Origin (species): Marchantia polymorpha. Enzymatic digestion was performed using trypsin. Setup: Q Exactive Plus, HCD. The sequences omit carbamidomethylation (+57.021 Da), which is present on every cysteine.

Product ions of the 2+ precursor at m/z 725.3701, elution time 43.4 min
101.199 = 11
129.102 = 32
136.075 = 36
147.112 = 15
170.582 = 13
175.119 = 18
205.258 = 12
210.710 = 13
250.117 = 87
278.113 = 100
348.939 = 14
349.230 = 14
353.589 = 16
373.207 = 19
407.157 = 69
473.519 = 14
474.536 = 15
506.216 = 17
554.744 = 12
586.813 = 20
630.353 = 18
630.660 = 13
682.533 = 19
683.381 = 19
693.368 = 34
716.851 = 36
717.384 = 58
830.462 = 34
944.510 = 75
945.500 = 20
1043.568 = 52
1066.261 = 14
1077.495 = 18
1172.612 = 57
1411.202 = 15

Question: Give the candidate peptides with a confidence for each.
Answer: NYEVNLSTRPEK (almost certain)

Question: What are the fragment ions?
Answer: y1 (147.112); y3 (373.207); y5 (630.353); y6 (717.384); y7 (830.462); y8 (944.510); y9 (1043.568); y10 (1172.612); y10++ (586.813); b2 (278.113); b3 (407.157); b4 (506.216); y1-H2O (129.102); a2 (250.117); p-NH3++ (716.851); immonium Y (136.075)

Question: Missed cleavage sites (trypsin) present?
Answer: Missed sites: 0.